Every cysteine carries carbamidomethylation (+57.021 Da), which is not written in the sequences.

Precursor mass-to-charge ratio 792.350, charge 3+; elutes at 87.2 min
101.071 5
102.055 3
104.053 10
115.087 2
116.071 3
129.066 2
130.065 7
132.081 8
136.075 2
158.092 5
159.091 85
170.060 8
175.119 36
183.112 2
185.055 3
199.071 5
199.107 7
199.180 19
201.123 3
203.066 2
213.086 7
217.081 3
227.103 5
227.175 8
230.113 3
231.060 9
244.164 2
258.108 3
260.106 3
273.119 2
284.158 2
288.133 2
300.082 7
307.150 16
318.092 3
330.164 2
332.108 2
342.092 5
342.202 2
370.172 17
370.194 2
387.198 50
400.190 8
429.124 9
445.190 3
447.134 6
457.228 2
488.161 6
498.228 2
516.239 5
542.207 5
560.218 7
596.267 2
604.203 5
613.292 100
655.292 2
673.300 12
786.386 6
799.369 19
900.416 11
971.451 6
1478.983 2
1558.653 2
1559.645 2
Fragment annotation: 175.119 -> y1 +R; 387.198 -> y3 +PD; 516.239 -> y4 +E; 613.292 -> y5 +P; 307.150 -> y5 2+; 799.369 -> y6 +W; 400.190 -> y6 2+; 900.416 -> y7 +T; 971.451 -> y8 +A; 227.175 -> b2 +II; 342.202 -> b3 +D; 457.228 -> b4 +D; 673.300 -> b6 +SE; 786.386 -> b7 +I; 158.092 -> y1-NH3; 273.119 -> y2-NH3; 370.172 -> y3-NH3; 498.228 -> y4-H2O; 596.267 -> y5-NH3; 655.292 -> b6-H2O; 1558.653 -> b14-H2O; 1559.645 -> b14-NH3; 199.180 -> a2; 185.055 -> int DS-H2O; 199.071 -> int SE-H2O; 199.107 -> int PE-CO; 203.066 -> int DS; 213.086 -> int PD; 217.081 -> int SE; 227.103 -> int PE; 230.113 -> int QE-CO; 231.060 -> int DD; 258.108 -> int QE; 260.106 -> int MQ; 288.133 -> int TW; 300.082 -> int DDS-H2O; 318.092 -> int DDS; 330.164 -> int SEI; 332.108 -> int DSE; 445.190 -> int DSEI; 447.134 -> int DDSE; 488.161 -> int QEDD; 101.071 -> Q immonium; 102.055 -> E immonium; 104.053 -> M immonium; 159.091 -> W immonium
Proposed peptide: IIDDSEIMQEDDATWPEPDR - 0.99
Chemical formula: C100H151N25O40S
Theoretical neutral mass: 2374.0271 Da
Share of listed intensity explained: 87%
Cleavages seen: 12 of 19
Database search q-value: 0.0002
Protein: BMA-MAG-1 (Bma-mag-1, A0A0K0JID9)

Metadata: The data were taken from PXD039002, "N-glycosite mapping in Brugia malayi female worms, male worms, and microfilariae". Sample origin: Brugia malayi. The proteins underwent trypsin digestion. MS2 spectra: HCD, acquired on Q Exactive.